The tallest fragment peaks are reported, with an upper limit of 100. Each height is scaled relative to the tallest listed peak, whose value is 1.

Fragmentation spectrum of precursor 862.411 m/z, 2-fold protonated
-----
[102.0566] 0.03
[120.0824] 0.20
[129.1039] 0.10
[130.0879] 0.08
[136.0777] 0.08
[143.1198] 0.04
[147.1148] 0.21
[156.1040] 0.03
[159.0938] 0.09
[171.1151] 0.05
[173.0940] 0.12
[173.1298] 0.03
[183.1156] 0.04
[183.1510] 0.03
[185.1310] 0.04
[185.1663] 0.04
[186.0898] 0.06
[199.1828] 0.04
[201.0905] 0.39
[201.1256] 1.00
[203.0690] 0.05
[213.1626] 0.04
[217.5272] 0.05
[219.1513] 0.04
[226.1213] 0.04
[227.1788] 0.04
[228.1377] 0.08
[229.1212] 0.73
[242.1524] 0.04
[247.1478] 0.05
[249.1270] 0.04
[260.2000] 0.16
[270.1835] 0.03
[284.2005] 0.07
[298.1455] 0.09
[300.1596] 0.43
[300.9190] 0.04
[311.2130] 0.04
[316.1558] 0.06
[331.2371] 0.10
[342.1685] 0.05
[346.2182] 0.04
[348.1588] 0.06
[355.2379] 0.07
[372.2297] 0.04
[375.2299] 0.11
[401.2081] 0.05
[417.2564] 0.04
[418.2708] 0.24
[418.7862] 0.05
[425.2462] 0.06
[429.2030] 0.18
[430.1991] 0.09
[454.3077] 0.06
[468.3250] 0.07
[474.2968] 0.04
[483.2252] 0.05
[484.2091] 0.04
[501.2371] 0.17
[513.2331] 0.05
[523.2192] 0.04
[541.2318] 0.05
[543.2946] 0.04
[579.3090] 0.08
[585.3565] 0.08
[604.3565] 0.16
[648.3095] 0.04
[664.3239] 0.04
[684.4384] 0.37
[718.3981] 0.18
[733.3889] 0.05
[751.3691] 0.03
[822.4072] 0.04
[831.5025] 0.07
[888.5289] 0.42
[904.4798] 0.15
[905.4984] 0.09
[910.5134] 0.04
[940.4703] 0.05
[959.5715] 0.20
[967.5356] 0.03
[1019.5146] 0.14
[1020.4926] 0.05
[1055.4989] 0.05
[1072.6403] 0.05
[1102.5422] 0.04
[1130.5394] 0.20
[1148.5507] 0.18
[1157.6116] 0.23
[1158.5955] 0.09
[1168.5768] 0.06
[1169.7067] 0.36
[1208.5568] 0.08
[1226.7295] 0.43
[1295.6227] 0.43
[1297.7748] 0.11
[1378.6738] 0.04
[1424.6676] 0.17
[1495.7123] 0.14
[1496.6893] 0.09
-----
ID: DIAEFT[Formyl]DWNWSALK, probability 0.90
Modifications: formylation on T6 | Bonds covered: 12 of 13 | Precursor neutral mass: 1722.807 Da | Order not fixed by the main ion series: D1-I2
Peaks accounted for: y1+ +K at 147.11, y2+ +L at 260.20, y3+ +A at 331.24, y4+ +S at 418.27, y5+ +W at 604.36, y6+ +N at 718.40, y7+ +W at 904.48, y8+ +D at 1019.51, y9+ +T[Formyl] at 1148.55, y10+ +F at 1295.62, y10++ at 648.31, y11+ +E at 1424.67, y12+ +A at 1495.71, b2+ +DI at 229.12, b3+ +A at 300.16, b4+ +E at 429.20, y1-H2O+ at 129.10, y1-NH3+ at 130.09, y9-H2O+ at 1130.54, a2+ at 201.13, a4+ at 401.21, internal-AE-CO at 173.09, internal-IA at 185.13, internal-AE at 201.09, internal-AEF at 348.16, immonium E at 102.06, immonium F at 120.08, immonium W at 159.09

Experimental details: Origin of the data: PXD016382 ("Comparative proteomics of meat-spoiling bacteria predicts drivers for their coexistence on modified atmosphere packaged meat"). Sample details: material: bacterial cells; medium: meat simulation medium; time: exponential growth phase. The protein sample was treated with trypsin for digestion. Measured on Q Exactive HF-X (HCD).